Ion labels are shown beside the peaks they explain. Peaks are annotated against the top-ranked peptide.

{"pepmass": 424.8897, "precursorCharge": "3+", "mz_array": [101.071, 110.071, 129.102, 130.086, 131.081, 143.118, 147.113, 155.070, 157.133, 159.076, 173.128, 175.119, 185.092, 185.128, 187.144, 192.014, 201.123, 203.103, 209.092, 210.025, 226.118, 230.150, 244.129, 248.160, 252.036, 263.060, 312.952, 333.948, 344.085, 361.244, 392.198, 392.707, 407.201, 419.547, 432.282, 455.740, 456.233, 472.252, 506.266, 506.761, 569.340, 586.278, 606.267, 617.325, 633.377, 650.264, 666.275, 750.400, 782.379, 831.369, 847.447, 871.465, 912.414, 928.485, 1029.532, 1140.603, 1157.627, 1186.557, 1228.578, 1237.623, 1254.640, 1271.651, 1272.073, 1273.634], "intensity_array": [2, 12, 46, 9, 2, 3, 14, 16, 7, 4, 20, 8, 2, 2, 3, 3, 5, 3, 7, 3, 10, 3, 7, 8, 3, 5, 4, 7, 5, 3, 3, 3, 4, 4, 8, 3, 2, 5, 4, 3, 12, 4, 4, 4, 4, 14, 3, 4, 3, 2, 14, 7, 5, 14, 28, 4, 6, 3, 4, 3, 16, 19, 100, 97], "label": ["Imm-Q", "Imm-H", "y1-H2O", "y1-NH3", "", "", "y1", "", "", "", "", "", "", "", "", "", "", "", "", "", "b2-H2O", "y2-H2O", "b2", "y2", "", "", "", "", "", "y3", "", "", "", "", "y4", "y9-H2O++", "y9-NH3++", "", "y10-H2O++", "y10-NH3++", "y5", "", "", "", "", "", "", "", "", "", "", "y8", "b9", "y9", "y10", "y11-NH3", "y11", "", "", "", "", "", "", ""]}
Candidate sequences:
1) DKTGSSQHAITK: secure, 99%
PTMs: none | Calculated mass: 1271.6470 Da | Precursor error: +0.2 ppm | Matched intensity: 33% | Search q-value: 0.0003 | Neutral mass: 1271.647 Da

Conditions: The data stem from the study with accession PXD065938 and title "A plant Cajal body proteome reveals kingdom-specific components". The biological material was derived from Nicotiana benthamiana. Recorded for this sample: material: leaf nuclear fractions and isolated Cajal bodies; extract: fluorescence-activated sorted nuclei and particles, crosslink reversed; method: label-free, Orbitrap Exploris 480, top20 HCD; pooled peak list. Digest: trypsin. The software merged each recognised isotope cluster into one peak at charge 1.